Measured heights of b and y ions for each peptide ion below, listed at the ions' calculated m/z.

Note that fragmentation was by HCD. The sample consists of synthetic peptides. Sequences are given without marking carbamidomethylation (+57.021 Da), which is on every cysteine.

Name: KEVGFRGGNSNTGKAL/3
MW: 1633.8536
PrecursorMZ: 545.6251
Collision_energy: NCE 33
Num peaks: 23
132.102 761 y1
203.139 761 y2
258.145 190 b2
331.234 238 y3
357.213 143 b3
388.255 238 y4
431.225 95 y9++
489.303 95 y5
516.765 48 b10++
537.786 48 y11++
573.786 333 b11++
603.346 48 y6
611.320 48 y12++
624.310 476 b12++
639.831 428 y13++
652.821 857 b13++
689.365 999 y14++
690.378 238 y7
716.868 476 b14++
752.387 48 b15++
753.887 857 y15++
861.442 428 y9
1304.634 48 b13

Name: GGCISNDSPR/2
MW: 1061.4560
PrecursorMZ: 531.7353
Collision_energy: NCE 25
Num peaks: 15
115.050 10 b2
175.119 10 y1
272.172 100 y2
275.081 539 b3
359.204 120 y3
388.165 100 b4
394.698 10 y7++
474.231 90 y4
474.714 240 y8++
503.225 30 y9++
588.274 190 y5
675.306 999 y6
704.267 20 b7
788.390 380 y7
791.299 10 b8

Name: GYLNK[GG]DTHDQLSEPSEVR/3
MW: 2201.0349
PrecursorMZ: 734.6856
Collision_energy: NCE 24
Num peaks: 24
221.092 360 b2
274.187 110 y2
294.161 110 y5++
334.176 210 b3
579.762 120 b9++
587.315 799 y5
643.792 140 b10++
648.813 90 y11++
690.357 120 b5
699.336 579 y12++
700.334 440 b11++
716.357 789 y6
743.850 110 b12++
756.850 280 y13++
803.389 819 y7
805.384 90 b6
808.371 350 b13++
877.919 509 y14++
916.473 210 y8
934.940 999 y15++
964.935 110 b16++
991.482 679 y16++
1044.532 110 y9
1159.559 130 y10

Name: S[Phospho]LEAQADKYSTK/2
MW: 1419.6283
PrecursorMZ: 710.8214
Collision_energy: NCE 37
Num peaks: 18
147.113 350 y1
248.160 330 y2
281.090 260 b2
335.193 559 y3
406.711 10 y7++
410.132 390 b3
470.740 90 y8++
481.169 30 b4
498.256 559 y4
506.259 300 y9++
570.780 170 y10++
626.351 659 y5
741.378 420 y6
812.415 999 y7
940.473 430 y8
1011.511 969 y9
1140.553 260 y10
1253.637 10 y11